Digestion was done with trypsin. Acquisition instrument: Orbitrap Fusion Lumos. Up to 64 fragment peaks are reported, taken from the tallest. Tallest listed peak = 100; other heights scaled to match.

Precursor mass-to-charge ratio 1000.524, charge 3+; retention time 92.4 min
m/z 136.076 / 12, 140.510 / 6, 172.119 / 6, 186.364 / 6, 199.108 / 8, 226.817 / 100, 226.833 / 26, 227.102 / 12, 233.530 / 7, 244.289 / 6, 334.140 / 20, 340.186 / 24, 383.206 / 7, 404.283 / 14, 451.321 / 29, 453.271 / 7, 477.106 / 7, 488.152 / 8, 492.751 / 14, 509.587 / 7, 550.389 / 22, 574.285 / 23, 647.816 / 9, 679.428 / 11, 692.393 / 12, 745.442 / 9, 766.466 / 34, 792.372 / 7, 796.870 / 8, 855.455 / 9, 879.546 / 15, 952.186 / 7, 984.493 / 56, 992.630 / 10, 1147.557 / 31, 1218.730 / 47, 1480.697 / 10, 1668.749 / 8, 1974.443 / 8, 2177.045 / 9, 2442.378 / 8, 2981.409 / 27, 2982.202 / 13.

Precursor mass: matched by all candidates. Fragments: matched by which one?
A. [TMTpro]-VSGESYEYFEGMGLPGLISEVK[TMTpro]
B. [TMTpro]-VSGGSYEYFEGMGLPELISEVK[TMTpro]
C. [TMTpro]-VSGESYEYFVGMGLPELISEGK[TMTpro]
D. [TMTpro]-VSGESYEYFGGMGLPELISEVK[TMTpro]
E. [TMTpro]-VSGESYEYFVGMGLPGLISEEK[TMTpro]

Select B ([TMTpro]-VSGGSYEYFEGMGLPELISEVK[TMTpro]). How many b and y ions does each candidate match? 7 for A, 14 for B, 2 for C, 10 for D and 2 for E.

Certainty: very strong
Identified fragments: 136.08 is imm(Y) | 199.11 is int. PE-CO | 227.10 is int. PE | 334.14 is int. FEG | 340.19 is int. LPE | 404.28 is b1 | 451.32 is y1 | 453.27 is int. LPEL | 550.39 is y2 | 679.43 is y3 | 692.39 is b5 | 766.47 is y4 | 855.46 is b6 | 879.55 is y5 | 984.49 is b7 | 992.63 is y6 | 1147.56 is b8 | 1218.73 is y8 | 1480.70 is b11 | 1668.75 is b13